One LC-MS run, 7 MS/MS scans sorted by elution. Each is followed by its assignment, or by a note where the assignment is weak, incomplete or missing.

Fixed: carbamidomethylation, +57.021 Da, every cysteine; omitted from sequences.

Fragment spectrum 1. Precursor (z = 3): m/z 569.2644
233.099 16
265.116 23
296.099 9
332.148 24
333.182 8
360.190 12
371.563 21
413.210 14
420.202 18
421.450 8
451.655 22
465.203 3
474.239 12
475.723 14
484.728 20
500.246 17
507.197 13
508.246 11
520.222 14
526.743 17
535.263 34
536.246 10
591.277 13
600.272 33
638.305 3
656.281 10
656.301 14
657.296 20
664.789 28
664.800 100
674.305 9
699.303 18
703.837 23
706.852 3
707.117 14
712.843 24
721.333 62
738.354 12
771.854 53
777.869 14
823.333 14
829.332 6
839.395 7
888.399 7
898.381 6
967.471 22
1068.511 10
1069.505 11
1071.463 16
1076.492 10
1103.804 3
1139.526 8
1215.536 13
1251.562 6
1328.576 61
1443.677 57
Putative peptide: YTIEMTQTTHSHEK
P(correct): 0.99
Mods: none
Chemical formula: C72H112N20O26S
From protein: Heavy metal translocating P-type ATPase (Fjoh_3074, A5FFC0)
Order not fixed by the main ion series: H12-K14
Fragment assignments:
| m/z | ion |
|---|---|
| 413.21 | y3 |
| 500.25 | y4 |
| 738.35 | y6 |
| 839.40 | y7 |
| 420.20 | y7 2+ |
| 967.47 | y8 |
| 1068.51 | y9 |
| 600.27 | y10 2+ |
| 1328.58 | y11 |
| 664.80 | y11 2+ |
| 721.33 | y12 2+ |
| 771.85 | y13 2+ |
| 265.12 | b2 |
| 1069.51 | b9 |
| 475.72 | y8-NH3 2+ |
| 591.28 | y10-H2O 2+ |
| 656.28 | y11-NH3 2+ |
| 360.19 | b3-H2O |

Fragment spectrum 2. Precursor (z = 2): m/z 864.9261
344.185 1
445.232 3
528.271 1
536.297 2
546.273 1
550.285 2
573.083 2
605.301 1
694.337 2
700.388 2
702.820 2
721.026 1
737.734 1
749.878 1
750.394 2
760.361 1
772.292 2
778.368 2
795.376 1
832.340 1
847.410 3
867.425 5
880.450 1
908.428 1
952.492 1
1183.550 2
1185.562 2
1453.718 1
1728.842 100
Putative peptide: TELTTTMTEKESVMK
P(correct): 0.90
Mods: none
Chemical formula: C71H125N17O28S2
Order not fixed by the main ion series: T1-E2, T6-M7, T8-K15
Fragment assignments:
| m/z | ion |
|---|---|
| 1183.55 | y10 |
| 749.88 | y13 2+ |
| 344.19 | b3 |
| 445.23 | b4 |
| 546.27 | b5 |
| 778.37 | b7 |
| 528.27 | b5-H2O |
| 760.36 | b7-H2O |
| 1728.84 | parent |

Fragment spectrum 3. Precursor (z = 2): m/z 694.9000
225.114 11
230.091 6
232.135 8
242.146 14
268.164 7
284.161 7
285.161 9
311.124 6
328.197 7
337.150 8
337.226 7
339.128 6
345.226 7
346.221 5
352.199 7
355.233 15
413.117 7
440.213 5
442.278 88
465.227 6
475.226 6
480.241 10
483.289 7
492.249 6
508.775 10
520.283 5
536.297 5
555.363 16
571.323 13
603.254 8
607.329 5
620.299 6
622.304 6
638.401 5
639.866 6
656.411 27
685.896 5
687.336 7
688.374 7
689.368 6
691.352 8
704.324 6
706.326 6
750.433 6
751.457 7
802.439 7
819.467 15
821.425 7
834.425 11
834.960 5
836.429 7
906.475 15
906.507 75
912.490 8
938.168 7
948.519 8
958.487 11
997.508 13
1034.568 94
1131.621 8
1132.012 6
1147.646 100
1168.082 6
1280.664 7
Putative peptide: IQIQSYTIPIGR
P(correct): 0.99
Mods: none
Chemical formula: C63H105N17O18
Order not fixed by the main ion series: I1-Q2, I10-R12
Fragment assignments:
| m/z | ion |
|---|---|
| 345.23 | y3 |
| 442.28 | y4 |
| 555.36 | y5 |
| 656.41 | y6 |
| 819.47 | y7 |
| 906.51 | y8 |
| 1034.57 | y9 |
| 1147.65 | y10 |
| 242.15 | b2 |
| 355.23 | b3 |
| 483.29 | b4 |
| 834.43 | b7 |
| 328.20 | y3-NH3 |
| 638.40 | y6-H2O |
| 802.44 | y7-NH3 |
| 508.78 | y9-H2O 2+ |
| 337.23 | b3-H2O |
| 685.90 | parent-H2O 2+ |
| 268.16 | int PIG |
| 492.25 | int IQSY |

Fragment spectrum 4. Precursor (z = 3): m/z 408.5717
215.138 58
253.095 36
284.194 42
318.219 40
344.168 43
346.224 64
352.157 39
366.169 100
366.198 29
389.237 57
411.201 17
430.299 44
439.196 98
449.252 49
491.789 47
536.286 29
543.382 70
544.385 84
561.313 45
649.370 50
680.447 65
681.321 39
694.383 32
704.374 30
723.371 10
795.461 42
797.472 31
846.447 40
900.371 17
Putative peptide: ELSVDHLLGIK
P(correct): 0.90
Mods: none
Chemical formula: C55H94N14O17
From protein: Aspartate carbamoyltransferase catalytic subunit (pyrB, A5FB79)
Order not fixed by the main ion series: E1-V4, L8-K11
Fragment assignments:
| m/z | ion |
|---|---|
| 430.30 | y4 |
| 543.38 | y5 |
| 680.45 | y6 |
| 795.46 | y7 |
| 681.32 | b6 |
| 389.24 | y7-H2O 2+ |
| 215.14 | a2 |
| 284.19 | int LLG |
| 352.16 | int VDH |

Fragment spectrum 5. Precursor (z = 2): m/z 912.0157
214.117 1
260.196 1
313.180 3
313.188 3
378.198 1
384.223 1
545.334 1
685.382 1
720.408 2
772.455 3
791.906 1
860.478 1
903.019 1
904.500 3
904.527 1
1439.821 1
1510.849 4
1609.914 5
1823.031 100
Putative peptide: NVVAPDKLVDINGLDLK
P(correct): 0.90
Mods: none
Chemical formula: C81H139N21O26
From protein: Molybdopterin dehydrogenase, FAD-binding (Fjoh_4201, A5FC65)
Order not fixed by the main ion series: N1-V2, P5-D10, I11-N12, G13-D15, L16-K17
Fragment assignments:
| m/z | ion |
|---|---|
| 260.20 | y2 |
| 545.33 | y5 |
| 772.46 | y7 |
| 1439.82 | y13 |
| 720.41 | y13 2+ |
| 1510.85 | y14 |
| 1609.91 | y15 |
| 214.12 | b2 |
| 313.19 | b3 |
| 384.22 | b4 |
| 903.02 | parent-H2O 2+ |
| 1823.03 | parent |

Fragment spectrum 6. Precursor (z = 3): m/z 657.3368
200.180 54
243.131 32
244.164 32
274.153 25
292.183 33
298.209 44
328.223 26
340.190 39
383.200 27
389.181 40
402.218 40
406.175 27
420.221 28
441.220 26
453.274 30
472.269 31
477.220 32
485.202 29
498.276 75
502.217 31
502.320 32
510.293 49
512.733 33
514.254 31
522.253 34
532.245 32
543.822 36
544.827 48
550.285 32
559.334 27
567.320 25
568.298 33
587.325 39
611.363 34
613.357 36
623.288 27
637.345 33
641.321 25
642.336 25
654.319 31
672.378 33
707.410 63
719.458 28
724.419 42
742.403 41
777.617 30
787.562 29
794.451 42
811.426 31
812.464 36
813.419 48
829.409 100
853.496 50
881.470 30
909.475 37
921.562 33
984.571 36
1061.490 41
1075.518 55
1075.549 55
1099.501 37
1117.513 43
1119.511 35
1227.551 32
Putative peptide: VAMVPIEIGGSSGTDYFVK
P(correct): 0.60
Fragment assignments:
| m/z | ion |
|---|---|
| 829.41 | y7 |
| 1117.51 | y11 |
| 498.28 | b5 |
| 611.36 | b6 |
| 853.50 | b8 |
| 654.32 | y5-NH3 |
| 1099.50 | y11-H2O |
| 274.15 | a3 |

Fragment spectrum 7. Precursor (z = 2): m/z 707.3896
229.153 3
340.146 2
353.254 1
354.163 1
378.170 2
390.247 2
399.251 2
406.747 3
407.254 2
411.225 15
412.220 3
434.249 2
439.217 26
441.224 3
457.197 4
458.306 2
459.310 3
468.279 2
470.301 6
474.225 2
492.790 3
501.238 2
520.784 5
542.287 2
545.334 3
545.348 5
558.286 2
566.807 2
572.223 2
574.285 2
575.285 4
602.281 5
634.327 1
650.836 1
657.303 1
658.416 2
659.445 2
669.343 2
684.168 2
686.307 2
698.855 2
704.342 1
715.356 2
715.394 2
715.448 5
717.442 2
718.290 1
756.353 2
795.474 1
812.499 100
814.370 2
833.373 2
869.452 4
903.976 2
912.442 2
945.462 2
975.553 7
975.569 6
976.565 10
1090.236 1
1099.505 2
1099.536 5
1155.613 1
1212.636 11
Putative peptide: (-17.03)-QLDVYPGLSLGLR
P(correct): 0.99
Mods: cyclisation to pyroglutamate on the N-terminus
Chemical formula: C65H104N16O19
From protein: Outer membrane protein beta-barrel domain-containing protein (SAMN05444388_10882, A0A1M5RBA5)
Order not fixed by the main ion series: Q1-D3, L10-R13
Fragment assignments:
| m/z | ion |
|---|---|
| 458.31 | y4 |
| 545.33 | y5 |
| 658.42 | y6 |
| 715.45 | y7 |
| 812.50 | y8 |
| 406.75 | y8 2+ |
| 975.57 | y9 |
| 340.15 | b3 |
| 439.22 | b4 |
| 602.28 | b5 |
| 756.35 | b7 |
| 869.45 | b8 |
| 795.47 | y8-NH3 |
| 411.23 | a4 |
| 574.29 | a5 |
| 468.28 | int PGLSL |

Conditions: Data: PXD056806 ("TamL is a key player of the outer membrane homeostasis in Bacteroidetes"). The sample is from Flavobacterium johnsoniae. The study asks what the TamA-like lipoprotein TamL does in the Bacteroidota Flavobacterium johnsoniae, using an IPTG-controlled TamL depletion strain. Cells were grown with IPTG (TamL expressed) or without it (TamL depleted), and outer membrane fractions and outer membrane vesicles were compared by label-free proteomics, with lipidomics and pull-downs as further analyses. Recorded for this sample: medium: CYE medium. The peptides come from proteins digested with trypsin. Acquired on timsTOF Pro.